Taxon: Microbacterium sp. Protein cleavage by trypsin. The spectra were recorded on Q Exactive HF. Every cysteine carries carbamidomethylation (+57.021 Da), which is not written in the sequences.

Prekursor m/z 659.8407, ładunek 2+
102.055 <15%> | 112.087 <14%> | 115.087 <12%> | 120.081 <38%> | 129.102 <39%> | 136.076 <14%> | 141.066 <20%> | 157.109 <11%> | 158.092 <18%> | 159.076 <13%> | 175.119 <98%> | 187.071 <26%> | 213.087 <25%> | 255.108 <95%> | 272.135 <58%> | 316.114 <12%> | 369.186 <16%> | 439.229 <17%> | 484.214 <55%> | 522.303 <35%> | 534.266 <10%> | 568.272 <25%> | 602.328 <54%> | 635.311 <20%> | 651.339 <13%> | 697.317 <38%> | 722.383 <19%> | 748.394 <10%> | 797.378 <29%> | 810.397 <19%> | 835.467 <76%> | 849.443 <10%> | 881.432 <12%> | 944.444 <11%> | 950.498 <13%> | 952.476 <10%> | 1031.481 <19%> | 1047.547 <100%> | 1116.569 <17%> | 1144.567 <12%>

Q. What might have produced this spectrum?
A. DRPDLAEFSLR
Posterior probability: 0.99
Runners-up: -

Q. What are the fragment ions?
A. 102.055 is immonium E; 112.087 is immonium R-17; 120.081 is immonium F; 157.109 is y1-18; 158.092 is y1-17; 175.119 is y1; 213.087 is internal PD; 255.108 is b2-17; 272.135 is b2; 369.186 is b3; 484.214 is b4; 522.303 is y4; 602.328 is y10^2; 722.383 is y6; 797.378 is b7; 835.467 is y7; 944.444 is b8; 950.498 is y8; 1031.481 is b9; 1047.547 is y9; 1116.569 is a10; 1144.567 is b10
Apparently also in the isolation window: LKPDELAGGTFTLTNTGSR (3+), giving 534.266 is y5; 635.311 is y6; 748.394 is y7; 849.443 is y8